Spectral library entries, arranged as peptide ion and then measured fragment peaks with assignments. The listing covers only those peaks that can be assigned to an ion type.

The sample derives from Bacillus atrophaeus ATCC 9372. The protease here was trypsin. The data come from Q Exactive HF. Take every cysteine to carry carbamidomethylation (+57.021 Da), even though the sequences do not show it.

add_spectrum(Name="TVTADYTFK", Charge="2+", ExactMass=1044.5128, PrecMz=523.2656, masses=np.array([74.0606, 84.0810, 120.0806, 129.1021, 130.0864, 136.0755, 147.1126, 173.1281, 183.1135, 201.1229, 288.1193, 294.1806, 395.2301, 558.2851, 673.3156, 744.3629, 845.4000]), heights=np.array([9, 33, 44, 44, 8, 23, 16, 100, 5, 24, 9, 7, 10, 5, 7, 7, 28]), annotation=["a1", "imm(K-NH3)", "imm(F)", "y1-H2O", "y1-NH3", "imm(Y)", "y1", "a2", "b2-H2O", "b2", "int TAD", "y2", "y3", "y4", "y5", "y6", "y7"])
Confidence: 99%